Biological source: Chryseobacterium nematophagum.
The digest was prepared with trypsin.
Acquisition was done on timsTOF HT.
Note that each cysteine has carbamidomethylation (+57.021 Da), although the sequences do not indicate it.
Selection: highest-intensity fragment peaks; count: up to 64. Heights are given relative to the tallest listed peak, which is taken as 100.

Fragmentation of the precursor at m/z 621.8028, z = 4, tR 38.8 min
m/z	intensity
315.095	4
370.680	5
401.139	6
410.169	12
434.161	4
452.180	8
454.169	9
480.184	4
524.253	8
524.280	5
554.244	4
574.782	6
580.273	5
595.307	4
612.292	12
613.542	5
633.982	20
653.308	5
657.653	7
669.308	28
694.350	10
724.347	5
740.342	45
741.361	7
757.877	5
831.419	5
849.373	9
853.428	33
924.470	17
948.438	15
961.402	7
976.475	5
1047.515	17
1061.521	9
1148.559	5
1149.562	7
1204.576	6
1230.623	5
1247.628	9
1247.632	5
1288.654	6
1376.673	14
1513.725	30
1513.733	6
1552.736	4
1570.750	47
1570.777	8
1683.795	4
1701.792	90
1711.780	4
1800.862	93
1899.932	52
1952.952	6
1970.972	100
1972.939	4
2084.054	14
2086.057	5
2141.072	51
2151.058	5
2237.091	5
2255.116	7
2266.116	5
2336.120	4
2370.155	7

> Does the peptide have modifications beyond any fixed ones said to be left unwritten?
No modifications to list.

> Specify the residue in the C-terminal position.
The residue is arginine (R).

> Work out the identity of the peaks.
y5 = 612.292 | y6 = 669.308 | y7 = 740.342 | y7^2 = 370.680 | y8 = 853.428 | y9 = 924.470 | y10 = 1061.521 | y11 = 1148.559 | y11^2 = 574.782 | y12 = 1247.628 | y13 = 1376.673 | y14 = 1513.725 | y15 = 1570.750 | y15^3 = 524.253 | y16 = 1701.792 | y17 = 1800.862 | y18 = 1899.932 | y18^3 = 633.982 | y19 = 1970.972 | y19^3 = 657.653 | y20 = 2084.054 | y21 = 2141.072 | y22 = 2255.116 | y23 = 2370.155 | b4 = 401.139 | y15-H2O = 1552.736 | y16-H2O = 1683.795 | y19-H2O = 1952.952 | y22-H2O = 2237.091 | y11 M+1 = 1149.562

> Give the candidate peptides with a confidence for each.
NDNGLAVVMGHEVSHALAGHGNER
Match probability: 0.99
Could also be: none found

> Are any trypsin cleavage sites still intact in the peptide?
None.

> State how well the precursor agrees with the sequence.
m/z (calc) = 621.8004; error = +3.9 ppm.

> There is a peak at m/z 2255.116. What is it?
m/z: 2255.116 | Ion: y22 | Description: the last 22 residues (NGLAVVMGHEVSHALAGHGNER), charge 1+